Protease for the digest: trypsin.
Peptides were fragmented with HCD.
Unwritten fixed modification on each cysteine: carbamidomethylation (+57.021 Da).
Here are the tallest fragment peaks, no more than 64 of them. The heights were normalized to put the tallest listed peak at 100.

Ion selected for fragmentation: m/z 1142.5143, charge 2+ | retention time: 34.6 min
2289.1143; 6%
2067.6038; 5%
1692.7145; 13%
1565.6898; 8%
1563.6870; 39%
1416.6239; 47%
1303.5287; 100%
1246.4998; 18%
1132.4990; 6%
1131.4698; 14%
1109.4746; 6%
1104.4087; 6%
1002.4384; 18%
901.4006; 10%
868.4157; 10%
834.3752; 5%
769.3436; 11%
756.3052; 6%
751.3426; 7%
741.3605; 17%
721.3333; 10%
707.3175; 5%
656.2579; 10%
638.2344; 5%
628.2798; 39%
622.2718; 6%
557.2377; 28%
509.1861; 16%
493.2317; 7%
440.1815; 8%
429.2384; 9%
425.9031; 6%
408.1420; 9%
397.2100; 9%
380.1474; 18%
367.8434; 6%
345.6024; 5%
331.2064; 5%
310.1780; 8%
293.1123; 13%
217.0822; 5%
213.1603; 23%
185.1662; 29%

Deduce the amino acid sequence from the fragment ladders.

Precursor: m/z 1142.5143; charge: 2+; neutral mass: 2283.014 Da.

y ladder (C-terminus first), start = water + proton (19.018):
y2 310.1780: +291.1602 = possibly K + Y (order not shown)
y3 397.2100: +87.0320 = S
y4 557.2377: +160.0277 = C(+57.02)
y5 628.2798: +71.0421 = A
y6 741.3605: +113.0807 = L/I
y7 901.4006: +160.0401 = C(+57.02)
y8 1002.4384: +101.0378 = T
y9 1131.4698: +129.0314 = E
y10 1246.4998: +115.0300 = D
y11 1303.5287: +57.0289 = G
y12 1416.6239: +113.0952 = L/I
y13 1563.6870: +147.0631 = F
y14 1692.7145: +129.0275 = E
Last y ion to MH+: 591.31 = a gap, not read here

b ladder, read from the N-terminal end, beginning with a proton (1.007):
b2 213.1603: +212.1530 = possibly L/I + V (order not shown)
b4 429.2384: +216.0781 = possibly D + T, or E + S (order not shown)
b6 721.3333: +292.0949 = possibly E + Y (order not shown)
b7 868.4157: +147.0824 = F

Across the two ladders, b 429.2384 to the complement of y 1692.7145: 163.08 = Y

Putting the steps together: {212.1530}{216.0781}YEFLGDETCLACS{291.1602}. This is not a full sequence. I and L are not distinguished.

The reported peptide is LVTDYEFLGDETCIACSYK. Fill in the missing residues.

LV accounts for the 212.1530 gap (calc. 212.152).
TD accounts for the 216.0781 gap (calc. 216.075).
YK accounts for the 291.1602 gap (calc. 291.158).
The whole peptide comes to 2283.008 Da, against 2283.014 measured.

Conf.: 99%
Explained peaks:
a2 185.17
b2 213.16
internal TD 217.08
internal YE 293.11
y2 310.18
internal TDY 380.15
y3 397.21
internal DYE 408.14
b4 429.24
internal YEF 440.18
internal TDYE 509.19
y4 557.24
y5 628.28
b6 721.33
y6 741.36
b7 868.42
y7 901.40
y8 1002.44
y9 1131.47
y10 1246.50
y11 1303.53
y12 1416.62
y13 1563.69
y14 1692.71